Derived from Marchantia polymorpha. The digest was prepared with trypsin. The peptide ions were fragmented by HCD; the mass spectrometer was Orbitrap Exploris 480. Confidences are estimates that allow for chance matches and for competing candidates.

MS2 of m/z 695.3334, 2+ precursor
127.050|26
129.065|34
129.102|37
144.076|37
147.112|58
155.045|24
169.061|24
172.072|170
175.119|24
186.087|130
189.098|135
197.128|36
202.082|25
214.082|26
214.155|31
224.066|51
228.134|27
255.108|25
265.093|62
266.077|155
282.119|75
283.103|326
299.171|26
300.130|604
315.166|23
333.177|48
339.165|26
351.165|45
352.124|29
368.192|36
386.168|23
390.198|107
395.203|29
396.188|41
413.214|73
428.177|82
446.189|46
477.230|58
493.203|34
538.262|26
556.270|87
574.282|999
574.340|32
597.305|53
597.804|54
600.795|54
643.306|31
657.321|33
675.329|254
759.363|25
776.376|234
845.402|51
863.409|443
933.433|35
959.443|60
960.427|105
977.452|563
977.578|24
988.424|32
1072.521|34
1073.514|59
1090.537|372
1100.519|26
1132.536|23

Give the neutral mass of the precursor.
Take the m/z, subtract 1.00728, multiply what remains by 2, and you get 1388.652 Da.

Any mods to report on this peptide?
Nope.

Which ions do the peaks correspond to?
y1+ +K = 147.112, y3+ +GE = 333.177, y4+ +G = 390.198, y5+ +S = 477.230, y6+ +P = 574.282, y7+ +T = 675.329, y8+ +T = 776.376, y9+ +S = 863.409, y10+ +N = 977.452, y11+ +L = 1090.537, b2+ +NG = 172.072, b3+ +Q = 300.130, b4+ +L = 413.214, y1-H2O+ = 129.102, y3-H2O+ = 315.166, y6-H2O+ = 556.270, y7-H2O+ = 657.321, y9-H2O+ = 845.402, y10-H2O+ = 959.443, y10-NH3+ = 960.427, y11-H2O+ = 1072.521, y11-NH3+ = 1073.514, y12-H2O++ = 600.795, b2-NH3+ = 155.045, b3-H2O+ = 282.119, b3-NH3+ = 283.103, b4-H2O+ = 395.203, b4-NH3+ = 396.188, a2+ = 144.076, GQ internal = 186.087, NS internal = 202.082, LN internal = 228.134, GQL internal = 299.171, PSGGE internal = 428.177

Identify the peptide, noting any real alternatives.
NGQLNSTTPSGGEK (prob. 0.99)